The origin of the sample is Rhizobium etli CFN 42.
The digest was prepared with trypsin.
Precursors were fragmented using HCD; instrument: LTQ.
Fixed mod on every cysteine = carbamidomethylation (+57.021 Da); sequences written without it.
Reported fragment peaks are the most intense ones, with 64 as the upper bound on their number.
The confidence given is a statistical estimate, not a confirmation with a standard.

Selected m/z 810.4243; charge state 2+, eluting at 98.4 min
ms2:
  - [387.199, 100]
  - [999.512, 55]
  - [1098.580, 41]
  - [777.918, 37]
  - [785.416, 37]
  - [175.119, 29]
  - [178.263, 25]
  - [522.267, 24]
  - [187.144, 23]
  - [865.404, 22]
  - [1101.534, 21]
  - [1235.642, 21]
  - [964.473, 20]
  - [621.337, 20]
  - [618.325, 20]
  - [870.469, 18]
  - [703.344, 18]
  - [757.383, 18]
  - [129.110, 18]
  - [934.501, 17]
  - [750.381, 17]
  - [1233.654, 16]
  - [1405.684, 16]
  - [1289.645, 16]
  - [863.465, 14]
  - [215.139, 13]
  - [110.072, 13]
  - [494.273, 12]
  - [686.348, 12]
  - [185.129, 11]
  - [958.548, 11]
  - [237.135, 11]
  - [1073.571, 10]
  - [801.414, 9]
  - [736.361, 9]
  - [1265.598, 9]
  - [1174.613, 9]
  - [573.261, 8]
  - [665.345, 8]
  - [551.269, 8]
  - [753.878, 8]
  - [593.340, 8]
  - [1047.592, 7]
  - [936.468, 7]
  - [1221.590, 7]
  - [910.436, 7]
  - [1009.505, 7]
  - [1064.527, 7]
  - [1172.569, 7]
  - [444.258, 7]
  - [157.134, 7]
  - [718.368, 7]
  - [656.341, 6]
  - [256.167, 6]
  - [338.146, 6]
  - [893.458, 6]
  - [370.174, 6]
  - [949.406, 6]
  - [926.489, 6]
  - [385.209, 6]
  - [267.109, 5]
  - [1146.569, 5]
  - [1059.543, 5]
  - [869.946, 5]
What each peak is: 110.072 -> imm H, 157.134 -> a2, 175.119 -> y1, 185.129 -> b2, 237.135 -> HV internal, 256.167 -> b3, 267.109 -> EH internal, 338.146 -> AEH internal, 370.174 -> y3-NH3, 385.209 -> b4, 387.199 -> y3, 494.273 -> a5, 522.267 -> b5, 573.261 -> y5, 593.340 -> a6, 618.325 -> y11²⁺, 621.337 -> b6, 686.348 -> y6, 718.368 -> y13²⁺, 750.381 -> b7, 753.878 -> y14²⁺, 757.383 -> y7, 801.414 -> precursor-H2O²⁺, 863.465 -> b8, 870.469 -> y8, 934.501 -> b9, 999.512 -> y9, 1047.592 -> b10, 1098.580 -> y10, 1233.654 -> b12, 1235.642 -> y11
Candidates:
1. IAAEHVELALADPDR: 99%
PTMs: none
Chemical formula: C70H114N20O24
Monoisotopic mass: 1618.8315 Da
Protein: Histidinol dehydrogenase (hisD, Q2KCN8)
Measured neutral mass: 1618.834 Da